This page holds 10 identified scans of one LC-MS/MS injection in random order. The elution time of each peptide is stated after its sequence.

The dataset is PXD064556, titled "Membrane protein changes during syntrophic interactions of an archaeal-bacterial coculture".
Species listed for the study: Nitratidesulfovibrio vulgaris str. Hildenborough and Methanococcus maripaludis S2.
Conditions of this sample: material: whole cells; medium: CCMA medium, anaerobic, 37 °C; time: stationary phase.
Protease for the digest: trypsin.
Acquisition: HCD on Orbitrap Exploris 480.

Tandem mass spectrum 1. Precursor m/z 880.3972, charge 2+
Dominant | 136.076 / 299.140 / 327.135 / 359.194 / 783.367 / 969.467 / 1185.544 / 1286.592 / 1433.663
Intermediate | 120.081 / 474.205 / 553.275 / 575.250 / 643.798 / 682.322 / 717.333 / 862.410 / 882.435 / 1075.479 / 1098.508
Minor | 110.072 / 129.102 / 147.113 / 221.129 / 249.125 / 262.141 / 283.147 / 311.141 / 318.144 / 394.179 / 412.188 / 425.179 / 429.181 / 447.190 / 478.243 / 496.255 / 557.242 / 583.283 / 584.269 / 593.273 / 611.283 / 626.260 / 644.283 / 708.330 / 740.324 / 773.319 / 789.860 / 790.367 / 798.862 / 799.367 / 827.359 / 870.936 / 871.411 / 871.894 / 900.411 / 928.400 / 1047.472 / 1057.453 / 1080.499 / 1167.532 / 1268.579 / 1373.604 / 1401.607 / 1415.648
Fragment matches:
| m/z | ion |
|---|---|
| 110.072 | imm(H) |
| 120.081 | imm(F) |
| 129.102 | y1-H2O |
| 136.076 | imm(Y) |
| 147.113 | y1 |
| 221.129 | internal FT-CO |
| 249.125 | internal FT |
| 262.141 | y2 |
| 283.147 | internal YF-CO |
| 299.140 | a2 |
| 311.141 | internal YF |
| 327.135 | b2 |
| 359.194 | y3 |
| 394.179 | internal YFT-H2O |
| 412.188 | internal YFT |
| 425.179 | internal TEGH |
| 474.205 | b3 |
| 478.243 | y4-H2O |
| 496.255 | y4 |
| 553.275 | y5 |
| 557.242 | b4-H2O |
| 575.250 | b4 |
| 584.269 | y11-H2O++ |
| 593.273 | y11++ |
| 643.798 | y12++ |
| 682.322 | y6 |
| 708.330 | y13-H2O++ |
| 717.333 | y13++ |
| 773.319 | b6-H2O |
| 783.367 | y7 |
| 789.860 | y14-H2O++ |
| 790.367 | y14-H2O++ isotope |
| 798.862 | y14++ |
| 799.367 | y14++ isotope |
| 882.435 | y8 |
| 969.467 | y9 |
| 1080.499 | y10-H2O |
| 1098.508 | y10 |
| 1167.532 | y11-H2O |
| 1185.544 | y11 |
| 1268.579 | y12-H2O |
| 1286.592 | y12 |
| 1373.604 | a12 |
| 1401.607 | b12 |
| 1415.648 | y13-H2O |
| 1433.663 | y13 |
Rank 1: YYFTSESVTEGHPDK
Confidence in the match: 99%
RT: 20.7 min

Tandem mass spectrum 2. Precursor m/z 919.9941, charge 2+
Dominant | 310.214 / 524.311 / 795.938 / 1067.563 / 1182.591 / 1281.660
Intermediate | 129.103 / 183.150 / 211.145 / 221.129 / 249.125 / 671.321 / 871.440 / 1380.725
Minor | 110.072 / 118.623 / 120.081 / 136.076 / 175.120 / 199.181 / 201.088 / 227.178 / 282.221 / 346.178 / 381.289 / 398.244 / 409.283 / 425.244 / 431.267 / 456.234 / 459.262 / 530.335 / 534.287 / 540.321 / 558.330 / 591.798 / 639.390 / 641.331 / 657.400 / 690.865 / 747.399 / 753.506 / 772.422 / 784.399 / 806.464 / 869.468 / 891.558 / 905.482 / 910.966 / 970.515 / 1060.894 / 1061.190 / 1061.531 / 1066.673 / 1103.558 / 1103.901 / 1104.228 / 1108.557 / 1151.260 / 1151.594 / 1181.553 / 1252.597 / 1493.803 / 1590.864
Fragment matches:
| m/z | ion |
|---|---|
| 110.072 | imm(H) |
| 120.081 | imm(F) |
| 175.120 | y1 |
| 183.150 | internal PL-CO |
| 211.145 | internal PL |
| 221.129 | a2 |
| 249.125 | b2 |
| 310.214 | internal PLV |
| 346.178 | b3 |
| 409.283 | internal PLVV |
| 431.267 | a4 |
| 456.234 | y4 |
| 459.262 | b4 |
| 524.311 | internal PLVVD |
| 530.335 | a5 |
| 534.287 | y10++ |
| 540.321 | b5-H2O |
| 558.330 | b5 |
| 591.798 | y11++ |
| 639.390 | b6-H2O |
| 641.331 | y12++ |
| 657.400 | b6 |
| 671.321 | y6 |
| 690.865 | y13++ |
| 747.399 | y14++ |
| 772.422 | b7 |
| 784.399 | y7 |
| 795.938 | y15++ |
| 869.468 | b8 |
| 871.440 | y8 |
| 970.515 | y9 |
| 1067.563 | y10 |
| 1182.591 | y11 |
| 1281.660 | y12 |
| 1380.725 | y13 |
| 1493.803 | y14 |
| 1590.864 | y15 |
Rank 1: TFPLVVDPVSISQSGHR
Confidence in the match: 99%
RT: 31.9 min

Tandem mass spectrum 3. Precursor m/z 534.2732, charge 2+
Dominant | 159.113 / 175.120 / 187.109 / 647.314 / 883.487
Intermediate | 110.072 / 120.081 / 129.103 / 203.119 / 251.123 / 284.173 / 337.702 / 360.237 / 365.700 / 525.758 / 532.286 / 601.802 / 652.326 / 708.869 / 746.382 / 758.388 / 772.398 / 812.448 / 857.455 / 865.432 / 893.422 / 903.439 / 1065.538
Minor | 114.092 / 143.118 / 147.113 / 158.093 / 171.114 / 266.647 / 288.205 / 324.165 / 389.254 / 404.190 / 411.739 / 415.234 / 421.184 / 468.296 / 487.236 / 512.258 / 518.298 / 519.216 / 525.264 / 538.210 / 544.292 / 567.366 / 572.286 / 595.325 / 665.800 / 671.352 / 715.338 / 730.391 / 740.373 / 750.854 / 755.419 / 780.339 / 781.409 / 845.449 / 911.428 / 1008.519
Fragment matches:
| m/z | ion |
|---|---|
| 120.081 | imm(F) |
| 158.093 | y1-NH3 |
| 175.120 | y1 |
| 251.123 | a2 |
| 288.205 | y2 |
| 337.702 | y5++ |
| 389.254 | y3 |
| 518.298 | y4 |
| 525.264 | prec-H2O++ |
| 525.758 | prec-NH3++ |
| 772.398 | y6-NH3 |
| 780.339 | b6 |
| 865.432 | a7 |
| 893.422 | b7 |
| 903.439 | y7-NH3 |
Rank 1: FMDRETLR
Confidence in the match: 99%
Probably mixed in: SVLTHGYVVDGDGRK [z=3] - y1 147.113, b2 187.109, y3 360.237, y5 532.286, b6 595.325, y6 647.314, y7 746.382, b7 758.388, y8 845.449, b8 857.455, y9 1008.519, y10 1065.538
RT: 14.0 min

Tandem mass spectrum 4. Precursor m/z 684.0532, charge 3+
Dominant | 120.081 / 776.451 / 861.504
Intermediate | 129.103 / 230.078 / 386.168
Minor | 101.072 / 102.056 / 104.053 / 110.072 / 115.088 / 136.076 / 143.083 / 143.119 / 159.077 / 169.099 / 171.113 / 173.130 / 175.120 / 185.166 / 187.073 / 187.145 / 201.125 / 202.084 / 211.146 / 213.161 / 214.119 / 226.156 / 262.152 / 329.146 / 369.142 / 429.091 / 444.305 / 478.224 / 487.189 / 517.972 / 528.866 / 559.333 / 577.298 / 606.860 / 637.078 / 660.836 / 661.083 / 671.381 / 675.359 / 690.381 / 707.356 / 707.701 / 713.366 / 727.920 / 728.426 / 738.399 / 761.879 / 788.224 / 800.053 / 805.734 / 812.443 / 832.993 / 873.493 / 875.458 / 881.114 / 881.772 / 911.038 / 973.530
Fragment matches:
| m/z | ion |
|---|---|
| 102.056 | imm(E) |
| 115.088 | internal AA-CO |
| 143.083 | internal AA |
| 143.119 | internal GI-CO |
| 171.113 | internal GI |
| 175.120 | y1 |
| 202.084 | a2 |
| 211.146 | internal IP |
| 214.119 | internal NV |
| 230.078 | b2 |
| 329.146 | b3 |
| 369.142 | b4-NH3 |
| 386.168 | b4 |
| 444.305 | y3 |
| 559.333 | y4 |
| 606.860 | y11++ |
| 671.381 | y12++ |
| 727.920 | y13++ |
| 728.426 | y13++ isotope |
| 776.451 | y14++ |
| 832.993 | y15++ |
| 861.504 | y16++ |
| 911.038 | y17++ |
Rank 1: DNVGIPIELALAAVDDRLR
Confidence in the match: 99%
RT: 51.3 min

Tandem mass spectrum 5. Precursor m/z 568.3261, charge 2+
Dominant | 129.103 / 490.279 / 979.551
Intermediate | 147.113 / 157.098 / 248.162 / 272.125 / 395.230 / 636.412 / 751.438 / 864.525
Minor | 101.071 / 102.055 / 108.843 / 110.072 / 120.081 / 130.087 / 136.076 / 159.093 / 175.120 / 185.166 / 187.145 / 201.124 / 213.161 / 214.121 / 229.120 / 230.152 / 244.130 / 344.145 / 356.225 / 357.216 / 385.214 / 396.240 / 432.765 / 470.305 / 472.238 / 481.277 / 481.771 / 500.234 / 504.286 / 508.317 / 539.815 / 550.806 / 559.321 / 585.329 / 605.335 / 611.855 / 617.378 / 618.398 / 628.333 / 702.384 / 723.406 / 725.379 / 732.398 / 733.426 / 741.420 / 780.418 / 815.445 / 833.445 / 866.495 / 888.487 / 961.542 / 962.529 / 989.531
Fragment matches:
| m/z | ion |
|---|---|
| 120.081 | imm(F) |
| 129.103 | a2 |
| 130.087 | y1-NH3 |
| 147.113 | y1 |
| 157.098 | b2 |
| 201.124 | internal DL-CO |
| 229.120 | internal DL |
| 230.152 | y2-H2O |
| 244.130 | a3 |
| 248.162 | y2 |
| 272.125 | b3 |
| 344.145 | internal DLD |
| 357.216 | a4 |
| 385.214 | b4 |
| 395.230 | y3 |
| 432.765 | y7++ |
| 481.277 | y8-H2O++ |
| 481.771 | y8-NH3++ |
| 490.279 | y8++ |
| 500.234 | b5 |
| 504.286 | internal DKIF |
| 508.317 | y4 |
| 539.815 | y9++ |
| 559.321 | prec-H2O++ |
| 618.398 | y5-H2O |
| 628.333 | b6 |
| 636.412 | y5 |
| 723.406 | b7-H2O |
| 733.426 | y6-H2O |
| 741.420 | b7 |
| 751.438 | y6 |
| 864.525 | y7 |
| 888.487 | b8 |
| 961.542 | y8-H2O |
| 962.529 | y8-NH3 |
| 979.551 | y8 |
| 989.531 | b9 |
Rank 1: GVDLDKIFTK
Confidence in the match: 99%
RT: 28.7 min

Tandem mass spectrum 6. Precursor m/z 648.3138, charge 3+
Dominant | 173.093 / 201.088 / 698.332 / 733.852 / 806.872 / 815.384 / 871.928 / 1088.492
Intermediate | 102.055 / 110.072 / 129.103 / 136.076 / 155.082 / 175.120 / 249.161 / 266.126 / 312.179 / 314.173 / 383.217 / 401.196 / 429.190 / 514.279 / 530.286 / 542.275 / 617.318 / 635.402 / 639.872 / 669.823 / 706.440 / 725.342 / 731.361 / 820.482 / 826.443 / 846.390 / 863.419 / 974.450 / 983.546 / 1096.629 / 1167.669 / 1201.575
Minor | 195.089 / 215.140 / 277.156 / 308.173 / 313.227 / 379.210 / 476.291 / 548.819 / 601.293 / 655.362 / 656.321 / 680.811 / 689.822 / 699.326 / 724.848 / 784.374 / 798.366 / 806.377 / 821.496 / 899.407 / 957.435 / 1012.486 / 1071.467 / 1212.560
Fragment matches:
| m/z | ion |
|---|---|
| 102.055 | imm(E) |
| 110.072 | imm(H) |
| 136.076 | imm(Y) |
| 173.093 | a2 |
| 175.120 | y1 |
| 195.089 | internal GH |
| 201.088 | b2 |
| 249.161 | internal IY-CO |
| 266.126 | internal AGH |
| 277.156 | internal IY |
| 308.173 | internal GHL |
| 312.179 | y2 |
| 314.173 | b3 |
| 379.210 | internal AGHL |
| 383.217 | y3 |
| 429.190 | internal YAGH |
| 530.286 | y4 |
| 601.293 | y10++ |
| 617.318 | y5 |
| 669.823 | y11++ |
| 689.822 | y12-NH3++ |
| 698.332 | y12++ |
| 724.848 | y13-H2O++ |
| 725.342 | y13-NH3++ |
| 731.361 | y6 |
| 733.852 | y13++ |
| 806.377 | y14-H2O++ |
| 806.872 | y14-NH3++ |
| 815.384 | y14++ |
| 846.390 | y7 |
| 863.419 | y15-NH3++ |
| 871.928 | y15++ |
| 974.450 | y8 |
| 1071.467 | y9-NH3 |
| 1088.492 | y9 |
| 1201.575 | y10 |
| 1212.560 | b11 |
Rank 1: AEIYAGHLNQDNSFAHR
Confidence in the match: 99%
Probably mixed in: KALYNAPLHLR [z=2] - b3 313.227, b4 476.291, y5 635.402, y6 706.440, y7 820.482, y8 983.546, y9 1096.629, y10 1167.669
RT: 17.7 min

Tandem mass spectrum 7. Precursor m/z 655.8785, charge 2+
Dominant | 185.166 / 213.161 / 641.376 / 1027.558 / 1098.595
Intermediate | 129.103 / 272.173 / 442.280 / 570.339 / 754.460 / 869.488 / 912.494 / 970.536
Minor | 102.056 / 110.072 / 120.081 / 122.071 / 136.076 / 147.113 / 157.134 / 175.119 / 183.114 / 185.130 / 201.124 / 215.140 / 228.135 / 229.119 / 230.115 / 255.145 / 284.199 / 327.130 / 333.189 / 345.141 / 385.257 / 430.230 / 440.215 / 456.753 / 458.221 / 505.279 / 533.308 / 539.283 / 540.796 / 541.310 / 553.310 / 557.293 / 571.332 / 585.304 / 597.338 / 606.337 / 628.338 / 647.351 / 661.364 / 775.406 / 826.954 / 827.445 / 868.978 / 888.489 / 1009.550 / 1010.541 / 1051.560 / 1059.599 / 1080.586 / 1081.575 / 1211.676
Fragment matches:
| m/z | ion |
|---|---|
| 157.134 | internal LA-CO |
| 175.119 | y1 |
| 185.130 | internal LA |
| 185.166 | a2 |
| 201.124 | internal DI-CO |
| 213.161 | b2 |
| 229.119 | internal DI |
| 230.115 | internal AGT |
| 255.145 | y2-NH3 |
| 272.173 | y2 |
| 284.199 | b3 |
| 345.141 | internal AGTD |
| 385.257 | y3 |
| 442.280 | y4 |
| 505.279 | y10-H2O++ |
| 539.283 | b6-H2O |
| 540.796 | y11-H2O++ |
| 553.310 | y5-NH3 |
| 557.293 | b6 |
| 570.339 | y5 |
| 597.338 | y12-H2O++ |
| 641.376 | y6 |
| 754.460 | y7 |
| 970.536 | y9 |
| 1009.550 | y10-H2O |
| 1027.558 | y10 |
| 1080.586 | y11-H2O |
| 1081.575 | y11-NH3 |
| 1098.595 | y11 |
| 1211.676 | y12 |
Rank 1: VLAGTDIAQGLPR
Confidence in the match: 99%
RT: 26.6 min

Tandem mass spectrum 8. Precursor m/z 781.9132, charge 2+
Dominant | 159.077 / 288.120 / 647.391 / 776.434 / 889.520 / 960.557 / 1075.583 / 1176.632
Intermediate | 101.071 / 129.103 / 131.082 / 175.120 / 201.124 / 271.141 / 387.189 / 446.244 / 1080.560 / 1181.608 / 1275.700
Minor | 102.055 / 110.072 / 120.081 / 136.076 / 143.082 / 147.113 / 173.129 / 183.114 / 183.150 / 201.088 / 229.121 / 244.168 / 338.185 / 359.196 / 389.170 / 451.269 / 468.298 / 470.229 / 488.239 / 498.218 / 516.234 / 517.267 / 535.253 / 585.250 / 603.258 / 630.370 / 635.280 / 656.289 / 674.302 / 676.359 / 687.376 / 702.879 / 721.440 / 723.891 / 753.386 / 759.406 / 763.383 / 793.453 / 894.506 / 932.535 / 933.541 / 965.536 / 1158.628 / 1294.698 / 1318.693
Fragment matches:
| m/z | ion |
|---|---|
| 102.055 | imm(E) |
| 131.082 | a2 |
| 136.076 | imm(Y) |
| 159.077 | b2 |
| 173.129 | internal VT-CO |
| 175.120 | y1 |
| 183.114 | internal VT-H2O |
| 201.088 | internal AE |
| 201.124 | internal VT |
| 229.121 | internal EV |
| 288.120 | b3 |
| 338.185 | y2 |
| 359.196 | a4 |
| 387.189 | b4 |
| 451.269 | y3 |
| 470.229 | b5-H2O |
| 488.239 | b5 |
| 585.250 | b6-H2O |
| 630.370 | y5-NH3 |
| 647.391 | y5 |
| 656.289 | b7-H2O |
| 674.302 | b7 |
| 702.879 | y12++ |
| 759.406 | y6-NH3 |
| 776.434 | y6 |
| 889.520 | y7 |
| 960.557 | y8 |
| 1075.583 | y9 |
| 1158.628 | y10-H2O |
| 1176.632 | y10 |
| 1275.700 | y11 |
Rank 1: SAEVTDAIEPVLYR
Confidence in the match: 99%
RT: 30.3 min

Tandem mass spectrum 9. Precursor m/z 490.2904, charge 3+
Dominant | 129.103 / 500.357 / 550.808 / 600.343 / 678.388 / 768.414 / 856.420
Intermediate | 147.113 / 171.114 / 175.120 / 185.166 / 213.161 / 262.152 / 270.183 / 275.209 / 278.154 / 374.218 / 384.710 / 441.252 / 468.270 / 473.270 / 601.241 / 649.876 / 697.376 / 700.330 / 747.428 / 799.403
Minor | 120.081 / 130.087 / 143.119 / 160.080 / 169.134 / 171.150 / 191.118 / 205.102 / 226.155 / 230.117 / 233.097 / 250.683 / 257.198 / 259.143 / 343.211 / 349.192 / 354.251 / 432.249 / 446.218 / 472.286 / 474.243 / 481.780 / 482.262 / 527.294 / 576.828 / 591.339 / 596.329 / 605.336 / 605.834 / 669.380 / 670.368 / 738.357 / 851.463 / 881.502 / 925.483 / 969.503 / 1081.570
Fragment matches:
| m/z | ion |
|---|---|
| 129.103 | y1-H2O |
| 130.087 | y1-NH3 |
| 143.119 | a2 |
| 147.113 | y1 |
| 171.114 | b2 |
| 250.683 | y4++ |
| 257.198 | y2-H2O |
| 270.183 | b3 |
| 275.209 | y2 |
| 354.251 | internal PKK |
| 500.357 | y4 |
| 550.808 | y9++ |
| 591.339 | y10-H2O++ |
| 600.343 | y10++ |
| 649.876 | y11++ |
| 669.380 | y12-H2O++ |
| 678.388 | y12++ |
| 969.503 | b9 |
Rank 1: LGVVAEREDPKKK
Confidence in the match: 99%
Probably mixed in: VLATQHGVR [z=2] - y1 175.120, b2 213.161, y4 468.270, y5 596.329, y6 697.376, y7 768.414, y8 881.502
RT: 7.7 min

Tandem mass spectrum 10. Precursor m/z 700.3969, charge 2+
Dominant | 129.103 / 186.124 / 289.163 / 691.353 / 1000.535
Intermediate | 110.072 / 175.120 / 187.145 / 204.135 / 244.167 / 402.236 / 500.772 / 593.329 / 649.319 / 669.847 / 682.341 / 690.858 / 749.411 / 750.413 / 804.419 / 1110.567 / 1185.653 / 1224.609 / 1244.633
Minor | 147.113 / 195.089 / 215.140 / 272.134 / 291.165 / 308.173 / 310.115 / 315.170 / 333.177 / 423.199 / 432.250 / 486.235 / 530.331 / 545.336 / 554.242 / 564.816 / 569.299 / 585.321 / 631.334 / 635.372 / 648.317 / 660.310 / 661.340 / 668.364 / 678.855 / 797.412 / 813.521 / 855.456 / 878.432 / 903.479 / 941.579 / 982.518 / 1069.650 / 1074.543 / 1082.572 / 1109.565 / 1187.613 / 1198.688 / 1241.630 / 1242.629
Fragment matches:
| m/z | ion |
|---|---|
| 129.103 | y1-H2O |
| 147.113 | y1 |
| 186.124 | y2-H2O |
| 187.145 | a2 |
| 204.135 | y2 |
| 215.140 | b2 |
| 244.167 | a3 |
| 315.170 | y3-H2O |
| 333.177 | y3 |
| 432.250 | y4 |
| 500.772 | y10++ |
| 545.336 | y5 |
| 564.816 | y11++ |
| 569.299 | internal PVGSDI |
| 593.329 | y12++ |
| 804.419 | y8 |
| 855.456 | b9 |
| 903.479 | y9 |
| 982.518 | y10-H2O |
| 1000.535 | y10 |
| 1185.653 | y12 |
Rank 1: TIGKPVGSDIVEGK
Confidence in the match: 99%
Probably mixed in: MAEGAQLAVKPSAK [z=2] - y4 402.236, y5 530.331, y8 813.521, y9 941.579, y12 1198.688
RT: 15.3 min